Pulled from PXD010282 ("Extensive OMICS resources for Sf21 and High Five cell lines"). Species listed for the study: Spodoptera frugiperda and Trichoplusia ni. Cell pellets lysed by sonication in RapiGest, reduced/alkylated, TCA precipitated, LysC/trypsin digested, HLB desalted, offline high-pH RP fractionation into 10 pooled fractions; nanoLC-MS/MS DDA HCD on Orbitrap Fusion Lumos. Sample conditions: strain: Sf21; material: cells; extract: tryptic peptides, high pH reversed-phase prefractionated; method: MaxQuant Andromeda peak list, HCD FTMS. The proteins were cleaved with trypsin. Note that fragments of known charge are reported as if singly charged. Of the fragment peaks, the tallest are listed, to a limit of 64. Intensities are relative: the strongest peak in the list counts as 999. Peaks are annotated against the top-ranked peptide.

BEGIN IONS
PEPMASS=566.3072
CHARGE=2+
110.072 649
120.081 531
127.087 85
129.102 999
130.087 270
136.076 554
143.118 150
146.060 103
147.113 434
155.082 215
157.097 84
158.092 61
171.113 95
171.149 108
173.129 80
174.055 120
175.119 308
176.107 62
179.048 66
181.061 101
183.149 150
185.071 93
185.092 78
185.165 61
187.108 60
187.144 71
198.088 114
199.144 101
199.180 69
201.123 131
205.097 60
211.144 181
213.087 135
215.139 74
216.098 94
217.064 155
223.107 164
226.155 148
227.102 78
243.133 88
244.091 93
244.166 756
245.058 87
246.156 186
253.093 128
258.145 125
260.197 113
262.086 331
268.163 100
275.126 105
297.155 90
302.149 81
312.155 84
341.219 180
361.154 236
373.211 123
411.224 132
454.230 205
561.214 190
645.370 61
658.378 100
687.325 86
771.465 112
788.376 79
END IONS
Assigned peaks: 129.102 y1-18, 130.087 y1-17, 147.113 y1, 198.088 b2-64, 226.155 y2-18, 244.166 y2, 245.058 b2-17, 262.086 b2, 297.155 b3-64, 361.154 b3, 658.378 y6, 771.465 y7
Leading candidate: M(ox)NVIEVSVPK
P(correct): 99%
Chemical formula: C49H86N12O16S
Calculated mass: 1130.6005 Da
Precursor error: -0.6 ppm
Cleavages seen: 5 of 9
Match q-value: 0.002
Observed mass: 1130.600 Da
Order not shown by the fragments: M1-N2, E5-V8